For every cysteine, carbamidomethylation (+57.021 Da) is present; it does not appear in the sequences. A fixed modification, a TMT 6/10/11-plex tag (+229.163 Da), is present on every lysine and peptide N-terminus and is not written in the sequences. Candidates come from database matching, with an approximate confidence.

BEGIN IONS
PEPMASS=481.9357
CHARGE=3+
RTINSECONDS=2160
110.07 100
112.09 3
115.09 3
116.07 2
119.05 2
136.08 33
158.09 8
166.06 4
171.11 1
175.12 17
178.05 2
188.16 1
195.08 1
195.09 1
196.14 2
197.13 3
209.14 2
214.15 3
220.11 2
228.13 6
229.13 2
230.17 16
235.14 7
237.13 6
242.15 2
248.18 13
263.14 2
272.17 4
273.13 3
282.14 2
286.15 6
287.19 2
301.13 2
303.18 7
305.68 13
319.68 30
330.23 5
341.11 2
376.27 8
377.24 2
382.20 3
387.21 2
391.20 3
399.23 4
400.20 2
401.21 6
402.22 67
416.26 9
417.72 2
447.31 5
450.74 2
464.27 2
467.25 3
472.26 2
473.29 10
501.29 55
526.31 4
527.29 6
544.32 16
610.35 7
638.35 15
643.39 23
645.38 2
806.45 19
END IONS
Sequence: GDVHYVQIGAR
Match probability: 99%
Modifications: only the fixed ones; Molecular formula: C61[13C]4H103N18[15N]O18; Intensity explained: 84%; Bonds covered: 9 of 10; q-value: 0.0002; Measured neutral mass: 1442.785 Da; Residues the ladder does not order: G9-A10
Matched peaks:
110.07: immonium H
112.09: immonium R-NH3
136.08: immonium Y
158.09: y1-NH3+
171.11: internal-IG
175.12: y1+
209.14: internal-VH-CO
214.15: internal-QI-CO
228.13: internal-VQ
229.13: y2-NH3+
230.17: intact tag
235.14: internal-YV-CO
237.13: internal-VH
242.15: internal-QI
263.14: internal-YV
273.13: internal-HY-CO
286.15: y3-NH3+
287.19: b1+
301.13: internal-HY
303.18: y3+
319.68: b4++
391.20: internal-YVQ
399.23: y4-NH3+
400.20: internal-VHY
401.21: b5++
402.22: b2+
416.26: y4+
450.74: b6++
472.26: y8++
473.29: a3+
501.29: b3+
527.29: y5-NH3+
544.32: y5+
610.35: a4+
638.35: b4+
643.39: y6+
806.45: y7+

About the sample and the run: The peptides result from digestion with trypsin.